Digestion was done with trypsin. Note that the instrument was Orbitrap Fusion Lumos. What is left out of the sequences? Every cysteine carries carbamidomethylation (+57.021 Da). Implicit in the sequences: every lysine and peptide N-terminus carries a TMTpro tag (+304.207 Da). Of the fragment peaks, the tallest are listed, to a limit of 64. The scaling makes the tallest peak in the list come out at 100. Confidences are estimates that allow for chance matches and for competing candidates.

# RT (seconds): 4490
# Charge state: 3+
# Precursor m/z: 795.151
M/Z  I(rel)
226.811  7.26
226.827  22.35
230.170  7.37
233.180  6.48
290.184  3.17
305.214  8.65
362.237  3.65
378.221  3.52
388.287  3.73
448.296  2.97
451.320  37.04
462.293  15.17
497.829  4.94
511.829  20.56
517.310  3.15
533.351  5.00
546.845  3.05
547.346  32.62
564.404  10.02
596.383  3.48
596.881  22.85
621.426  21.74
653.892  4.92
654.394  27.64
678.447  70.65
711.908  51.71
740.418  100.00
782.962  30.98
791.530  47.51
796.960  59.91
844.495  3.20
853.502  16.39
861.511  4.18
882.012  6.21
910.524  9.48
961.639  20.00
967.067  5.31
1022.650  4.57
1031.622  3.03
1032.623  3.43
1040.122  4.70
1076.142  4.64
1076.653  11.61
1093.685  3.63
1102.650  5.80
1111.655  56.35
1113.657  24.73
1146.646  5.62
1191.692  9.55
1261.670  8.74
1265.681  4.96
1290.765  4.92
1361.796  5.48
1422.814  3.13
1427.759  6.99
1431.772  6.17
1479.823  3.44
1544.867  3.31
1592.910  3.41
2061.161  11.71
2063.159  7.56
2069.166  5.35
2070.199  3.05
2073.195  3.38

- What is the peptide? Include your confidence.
  GKEVAVDDGILGGLK (very high, 99%)

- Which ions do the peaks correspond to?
  740.418 (b9(2+)) | 678.447 (y4) | 796.960 (b10(2+)) | 711.908 (b8(2+)) | 791.530 (y5) | 451.320 (y1) | 547.346 (b5(2+)) | 654.394 (b7(2+)) | 596.881 (b6(2+)) | 621.426 (y3) | 511.829 (b4(2+)) | 961.639 (y7) | 853.502 (b11(2+)) | 462.293 (b3(2+)) | 564.404 (y2) | 1191.692 (y9) | 910.524 (b13(2+)) | 305.214 (intact tag) | 882.012 (b12(2+)) | 1361.796 (y11) | 967.067 (b14(2+)) | 1290.765 (y10) | 1022.650 (b4) | 362.237 (b1) | 1093.685 (b5) | 1479.823 (b9) | 1592.910 (b10) | 844.495 (b11-18(2+)) | 1422.814 (b8)

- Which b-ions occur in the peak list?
  b1, b3, b4, b5, b6, b7, b8, b9, b10, b11, b12, b13 and b14.

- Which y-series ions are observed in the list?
  y1, y2, y3, y4, y5, y7, y9, y10 and y11.

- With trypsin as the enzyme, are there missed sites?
  Missed cleavage count: 1; located after K2.